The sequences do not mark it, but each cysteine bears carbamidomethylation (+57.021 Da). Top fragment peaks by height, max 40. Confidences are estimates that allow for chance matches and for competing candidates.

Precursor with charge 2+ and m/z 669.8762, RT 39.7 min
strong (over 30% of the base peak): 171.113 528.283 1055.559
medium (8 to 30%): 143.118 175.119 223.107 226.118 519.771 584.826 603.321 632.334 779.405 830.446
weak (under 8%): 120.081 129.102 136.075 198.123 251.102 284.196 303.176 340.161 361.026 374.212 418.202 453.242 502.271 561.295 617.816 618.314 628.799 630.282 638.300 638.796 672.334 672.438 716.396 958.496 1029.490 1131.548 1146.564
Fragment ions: 175.12 [y1], 303.18 [y2], 374.21 [y3], 502.27 [y4], 603.32 [y5], 716.40 [y6], 830.45 [y7], 958.50 [y8], 1055.56 [y9], 528.28 [y9^2], 584.83 [y10^2], 171.11 [b2], 284.20 [b3], 519.77 [y9-NH3^2], 143.12 [a2], 198.12 [PQ-CO internal], 226.12 [PQ internal], 340.16 [PQN internal], 453.24 [LPQN internal]
Call: AVLPQNLTQAQR
Confidence: high, 99%
Modified residues: none; Molecular formula: C57H99N19O18; Calculated monoisotopic mass: 1337.7415 Da; Explained intensity: 77%; Bond coverage: 10 of 11; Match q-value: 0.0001; Source protein: 6-phosphogluconate dehydrogenase, decarboxylating (gnd, P52208); Position in protein: 446-457; Species: Synechocystis sp.; Neutral mass: 1337.738 Da

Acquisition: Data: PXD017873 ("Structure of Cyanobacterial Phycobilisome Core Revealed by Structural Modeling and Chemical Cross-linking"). Species: Synechocystis sp. PCC 6803 substr. GT-S. Digestion: trypsin. The spectra were recorded on Q Exactive HF.